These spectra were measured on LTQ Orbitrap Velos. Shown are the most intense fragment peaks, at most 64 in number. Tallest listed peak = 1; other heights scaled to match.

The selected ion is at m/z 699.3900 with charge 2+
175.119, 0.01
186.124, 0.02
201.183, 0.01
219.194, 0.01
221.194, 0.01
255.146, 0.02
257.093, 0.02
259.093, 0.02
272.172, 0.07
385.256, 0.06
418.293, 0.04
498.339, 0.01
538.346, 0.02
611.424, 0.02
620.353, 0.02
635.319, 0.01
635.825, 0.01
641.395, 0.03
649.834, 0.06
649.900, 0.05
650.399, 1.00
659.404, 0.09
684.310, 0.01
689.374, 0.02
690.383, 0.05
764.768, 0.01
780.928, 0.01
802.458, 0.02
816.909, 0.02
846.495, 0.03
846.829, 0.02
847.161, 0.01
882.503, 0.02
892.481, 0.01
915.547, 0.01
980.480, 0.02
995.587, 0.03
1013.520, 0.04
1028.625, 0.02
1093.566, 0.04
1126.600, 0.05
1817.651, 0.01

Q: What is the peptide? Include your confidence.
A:
1. [iTRAQ8plex]-LSDS[Phospho]LILPR	firm

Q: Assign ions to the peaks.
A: y1 (175.12), y2 (272.17), y3 (385.26), y4 (498.34), y5 (611.42), y8 (980.48), b1 (418.29), b3 (620.35), b6 (1013.52), b7 (1126.60), y2-NH3 (255.15), y8-H3PO4 (882.50), b4-H3PO4 (689.37), b5-H3PO4 (802.46), b6-H3PO4 (915.55), b7-H3PO4 (1028.63), p-H3PO4++ (650.40), p-H2O++ (690.38)

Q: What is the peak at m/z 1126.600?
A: m/z 1126.600, ion b7, the first 7 residues (LSDSLIL), charge 1+.

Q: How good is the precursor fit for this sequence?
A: m/z calculated: 699.3890. Resulting error: +1.5 ppm.